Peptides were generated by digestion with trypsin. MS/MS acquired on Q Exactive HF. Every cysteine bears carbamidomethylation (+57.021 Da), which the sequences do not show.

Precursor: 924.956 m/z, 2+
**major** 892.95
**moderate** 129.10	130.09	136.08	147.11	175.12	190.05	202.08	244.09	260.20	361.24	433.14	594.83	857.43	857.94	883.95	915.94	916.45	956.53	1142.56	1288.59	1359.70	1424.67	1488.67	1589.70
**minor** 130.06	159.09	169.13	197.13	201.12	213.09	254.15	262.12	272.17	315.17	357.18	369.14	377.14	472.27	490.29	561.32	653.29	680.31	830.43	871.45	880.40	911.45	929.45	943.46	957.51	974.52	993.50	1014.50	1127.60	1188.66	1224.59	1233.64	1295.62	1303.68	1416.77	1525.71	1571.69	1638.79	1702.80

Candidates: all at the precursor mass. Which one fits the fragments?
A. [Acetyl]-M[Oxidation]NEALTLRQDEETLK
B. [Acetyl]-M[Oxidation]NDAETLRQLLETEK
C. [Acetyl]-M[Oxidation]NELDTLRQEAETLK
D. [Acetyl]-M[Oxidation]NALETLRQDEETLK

C, peptide [Acetyl]-M[Oxidation]NELDTLRQEAETLK. The b and y ion matches total 12 for A, 4 for B, 18 for C and 10 for D.

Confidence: 0.99
Assignments:
  129.10 y1-H2O
  130.09 y1-NH3
  147.11 y1
  190.05 b1
  260.20 y2
  357.18 int. NEL
  361.24 y3
  369.14 b3-CH4SO
  433.14 b3
  472.27 y4-H2O
  490.29 y4
  561.32 y5
  594.83 y10^2+
  680.31 b11^2+
  830.43 y14^2+
  892.95 precursor-CH4SO^2+
  915.94 precursor-H2O^2+
  916.45 precursor-H2O^2+ isotope
  956.53 y8-H2O
  974.52 y8
  1188.66 y10
  1224.59 b10-CH4SO
  1288.59 b10
  1295.62 b11-CH4SO
  1303.68 y11
  1416.77 y12
  1488.67 b12
  1525.71 b13-CH4SO
  1571.69 b13-H2O
  1589.70 b13
  1638.79 b14-CH4SO
  1702.80 b14